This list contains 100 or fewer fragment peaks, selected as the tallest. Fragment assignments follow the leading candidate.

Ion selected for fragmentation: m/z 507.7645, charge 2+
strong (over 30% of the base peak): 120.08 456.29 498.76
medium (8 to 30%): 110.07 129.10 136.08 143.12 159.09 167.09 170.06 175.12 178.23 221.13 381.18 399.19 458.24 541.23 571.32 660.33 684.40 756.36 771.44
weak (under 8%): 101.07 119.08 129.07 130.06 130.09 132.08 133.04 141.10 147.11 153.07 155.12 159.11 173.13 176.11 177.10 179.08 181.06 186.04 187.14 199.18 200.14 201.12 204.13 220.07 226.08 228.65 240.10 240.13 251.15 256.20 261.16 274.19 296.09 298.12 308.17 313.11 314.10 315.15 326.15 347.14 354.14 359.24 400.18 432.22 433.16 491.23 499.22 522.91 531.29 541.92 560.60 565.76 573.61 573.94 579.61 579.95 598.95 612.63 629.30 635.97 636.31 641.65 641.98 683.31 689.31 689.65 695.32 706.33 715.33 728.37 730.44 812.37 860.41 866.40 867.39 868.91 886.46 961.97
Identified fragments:
ion	m/z
y1+	175.12
y3+	359.24
y4+	456.29
y4++	228.65
y5+	571.32
y6+	684.40
y7+	771.44
y8+	886.46
b2-H2O+	226.08
b3-H2O+	313.11
b3-NH3+	314.10
b5-H2O+	541.23
a1+	101.07
p-H2O++	498.76
Best candidate: QN(deam)SIDPALR
Match probability: 95%
Also possible: nothing close
Modifications: deamidation on N2
Chemical formula: C42H71N13O16
Precursor error: +0.3 ppm
Intensity explained: 33%
Bonds covered: 7 of 8
Neutral mass: 1013.514 Da
Order not shown by the fragments: A7-L8

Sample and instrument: Sample origin: Plasmodium berghei anka. Conditions of this sample: strain: ANKA; extract: anti-HA co-immunoprecipitation.